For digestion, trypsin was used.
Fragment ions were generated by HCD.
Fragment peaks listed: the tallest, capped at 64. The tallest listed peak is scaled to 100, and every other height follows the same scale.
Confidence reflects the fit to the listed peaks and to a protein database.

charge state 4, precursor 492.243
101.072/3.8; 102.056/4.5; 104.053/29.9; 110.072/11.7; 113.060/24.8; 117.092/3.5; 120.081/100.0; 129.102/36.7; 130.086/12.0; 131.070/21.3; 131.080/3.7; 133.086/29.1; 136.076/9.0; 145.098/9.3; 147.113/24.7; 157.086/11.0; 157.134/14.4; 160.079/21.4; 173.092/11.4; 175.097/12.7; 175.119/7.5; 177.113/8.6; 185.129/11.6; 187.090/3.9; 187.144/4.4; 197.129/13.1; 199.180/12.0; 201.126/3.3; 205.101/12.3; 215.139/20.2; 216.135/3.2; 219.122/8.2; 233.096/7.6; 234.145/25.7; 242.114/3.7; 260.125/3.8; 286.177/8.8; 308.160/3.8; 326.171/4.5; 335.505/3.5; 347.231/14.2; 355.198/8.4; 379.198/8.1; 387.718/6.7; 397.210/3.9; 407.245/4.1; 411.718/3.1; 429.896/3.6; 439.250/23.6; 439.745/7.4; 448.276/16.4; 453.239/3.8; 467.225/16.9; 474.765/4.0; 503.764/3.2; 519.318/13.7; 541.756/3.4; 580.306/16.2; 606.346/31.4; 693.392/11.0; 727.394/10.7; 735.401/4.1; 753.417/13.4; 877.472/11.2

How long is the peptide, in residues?
The peptide is 17 residues long.

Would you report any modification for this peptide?
No, none.

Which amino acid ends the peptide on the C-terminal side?
K = lysine.

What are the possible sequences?
- MTPHEKQVMMFSATLSK 90%

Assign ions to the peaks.
101.07 -> immonium Q, 102.06 -> immonium E, 104.05 -> immonium M, 110.07 -> immonium H, 120.08 -> immonium F, 129.10 -> y1-H2O, 130.09 -> y1-NH3, 145.10 -> internal AT-CO, 147.11 -> y1, 173.09 -> internal AT, 187.14 -> internal TL-CO, 197.13 -> internal TL-H2O, 201.13 -> internal LS, 205.10 -> a2, 215.14 -> internal TL, 216.14 -> y2-H2O, 233.10 -> b2, 234.15 -> y2, 242.11 -> internal SAT-H2O, 260.13 -> internal SAT, 286.18 -> internal ATL, 347.23 -> y3, 448.28 -> y4, 519.32 -> y5, 541.76 -> b9 2+, 606.35 -> y6, 735.40 -> y7-H2O, 753.42 -> y7